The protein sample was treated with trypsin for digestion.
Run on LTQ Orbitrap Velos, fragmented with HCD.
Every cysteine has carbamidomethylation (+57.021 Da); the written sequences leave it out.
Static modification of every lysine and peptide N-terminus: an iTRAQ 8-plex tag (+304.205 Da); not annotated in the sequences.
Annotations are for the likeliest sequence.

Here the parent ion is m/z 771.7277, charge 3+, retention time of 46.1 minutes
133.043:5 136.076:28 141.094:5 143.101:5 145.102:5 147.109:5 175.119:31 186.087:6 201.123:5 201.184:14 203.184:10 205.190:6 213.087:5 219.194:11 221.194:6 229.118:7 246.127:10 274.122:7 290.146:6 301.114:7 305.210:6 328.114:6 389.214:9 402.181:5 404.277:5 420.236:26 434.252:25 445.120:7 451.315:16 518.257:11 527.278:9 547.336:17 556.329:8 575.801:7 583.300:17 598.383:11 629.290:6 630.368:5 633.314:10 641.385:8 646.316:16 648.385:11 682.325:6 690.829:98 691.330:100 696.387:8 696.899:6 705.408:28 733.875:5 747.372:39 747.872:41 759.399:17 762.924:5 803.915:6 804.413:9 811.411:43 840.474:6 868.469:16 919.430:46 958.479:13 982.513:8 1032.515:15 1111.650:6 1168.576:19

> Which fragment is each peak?
y1 = 175.119, y2 = 290.146, y3 = 389.214, y4 = 518.257, y5 = 646.316, y6 = 759.399, y7 = 919.430, y8 = 1032.515, b1 = 434.252, b2 = 547.336, b3 = 648.385, b4 = 705.408, b5 = 868.469, b6 = 982.513, b8 = 1168.576, y5-NH3 = 629.290, a5 = 840.474, internal-NAD = 301.114, internal-CLQ = 402.181, immonium C(cam) = 133.043, immonium Y = 136.076, cleaved tag = 305.210

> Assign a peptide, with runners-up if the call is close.
- ELTGYNADLICLQEVDR (prob. 99%)

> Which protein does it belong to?
2',5'-phosphodiesterase 12 (Pde12, Q6AXQ5, Rattus norvegicus), residues 337 to 353.

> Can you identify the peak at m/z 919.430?
m/z 919.430 is identified as y7, representing the last 7 residues (CLQEVDR), charge 1+.

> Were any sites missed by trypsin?
Missed sites: 0.